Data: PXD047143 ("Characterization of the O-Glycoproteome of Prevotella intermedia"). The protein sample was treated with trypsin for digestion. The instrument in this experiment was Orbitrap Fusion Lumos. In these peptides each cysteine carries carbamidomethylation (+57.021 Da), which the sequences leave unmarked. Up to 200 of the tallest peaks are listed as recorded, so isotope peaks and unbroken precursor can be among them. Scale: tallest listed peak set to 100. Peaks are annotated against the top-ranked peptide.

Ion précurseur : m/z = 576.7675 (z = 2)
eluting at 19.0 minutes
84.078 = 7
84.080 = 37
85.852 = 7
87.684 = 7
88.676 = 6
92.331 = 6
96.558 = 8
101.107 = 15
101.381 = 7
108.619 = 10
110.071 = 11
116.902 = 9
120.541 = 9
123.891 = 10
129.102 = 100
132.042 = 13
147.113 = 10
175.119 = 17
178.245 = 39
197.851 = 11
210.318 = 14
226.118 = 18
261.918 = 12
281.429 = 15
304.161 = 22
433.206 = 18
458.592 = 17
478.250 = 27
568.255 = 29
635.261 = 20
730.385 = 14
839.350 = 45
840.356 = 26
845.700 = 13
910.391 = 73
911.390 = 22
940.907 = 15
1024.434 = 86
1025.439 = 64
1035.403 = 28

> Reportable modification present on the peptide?
Negative.

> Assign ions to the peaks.
y1 = 175.119, y2 = 304.161, y3 = 433.206, y5 = 635.261, y7 = 839.350, y8 = 910.391, y9 = 1024.434, b2-NH3 = 226.118, a1 = 101.107, precursor-NH3++ = 568.255, K-NH3 immonium = 84.080, y7 iso1 = 840.356, y8 iso1 = 911.390, y9 iso1 = 1025.439

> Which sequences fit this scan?
KNAGFSDEER (confidence 0.99)

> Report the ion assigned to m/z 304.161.
Assignment for m/z 304.161: y2, i.e. the last 2 residues (ER), charge 1+.

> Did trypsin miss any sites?
Count: 1. Location: after K1.